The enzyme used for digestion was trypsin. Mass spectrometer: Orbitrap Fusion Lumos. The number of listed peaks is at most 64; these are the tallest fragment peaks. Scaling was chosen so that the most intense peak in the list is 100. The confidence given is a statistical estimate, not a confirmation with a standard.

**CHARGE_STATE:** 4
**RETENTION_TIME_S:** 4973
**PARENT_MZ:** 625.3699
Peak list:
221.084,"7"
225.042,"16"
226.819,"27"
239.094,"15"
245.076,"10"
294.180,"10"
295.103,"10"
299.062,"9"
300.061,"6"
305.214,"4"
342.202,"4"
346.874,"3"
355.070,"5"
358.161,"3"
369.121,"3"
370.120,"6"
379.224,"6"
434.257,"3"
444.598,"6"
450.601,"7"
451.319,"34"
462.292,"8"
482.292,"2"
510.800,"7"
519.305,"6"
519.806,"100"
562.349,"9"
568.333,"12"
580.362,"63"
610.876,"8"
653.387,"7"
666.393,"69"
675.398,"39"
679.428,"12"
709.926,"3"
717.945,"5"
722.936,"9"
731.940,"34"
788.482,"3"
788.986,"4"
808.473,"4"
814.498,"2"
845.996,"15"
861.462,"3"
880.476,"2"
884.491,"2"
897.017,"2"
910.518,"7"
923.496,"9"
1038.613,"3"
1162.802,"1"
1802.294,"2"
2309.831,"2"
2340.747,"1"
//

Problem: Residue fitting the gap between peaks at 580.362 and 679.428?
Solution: gap=99.066; residue=valine (V); residue mass=99.068

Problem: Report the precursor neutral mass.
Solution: 2497.450 Da; that is (m/z − 1.00728) times 4.

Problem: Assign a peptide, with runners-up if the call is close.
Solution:
  [TMTpro]-EGK[TMTpro]DPLTLIDEVEK[TMTpro] | very high

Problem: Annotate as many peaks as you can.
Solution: 519.806 = b4++, 666.393 = b7-H2O++, 580.362 = y2, 675.398 = b7++, 451.319 = y1, 731.940 = b8++, 845.996 = b10++, 679.428 = y3, 568.333 = b5++, 245.076 = internal-DE, 722.936 = b8-H2O++, 562.349 = y2-H2O, 923.496 = y5, 462.292 = b3++, 910.518 = b11++, 653.387 = internal-PLTLID, 510.800 = b4-H2O++, 788.986 = b9++ 13C, 808.473 = y4, 305.214 = intact tag, 342.202 = internal-LID, 358.161 = internal-IDE, 434.257 = b1, 788.482 = b9++, 1038.613 = b4

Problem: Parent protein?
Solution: Peptide chain release factor 3 (prfC, Q6ML87), residues 148 to 161.

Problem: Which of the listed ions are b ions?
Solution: b1, b3, b4, b5, b7, b8, b9, b10 and b11.

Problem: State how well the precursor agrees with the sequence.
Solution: m/z calculated: 625.3688. Resulting error: +1.8 ppm.

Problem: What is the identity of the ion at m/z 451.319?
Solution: It is y1 at m/z 451.319: the last residue (K), charge 1+.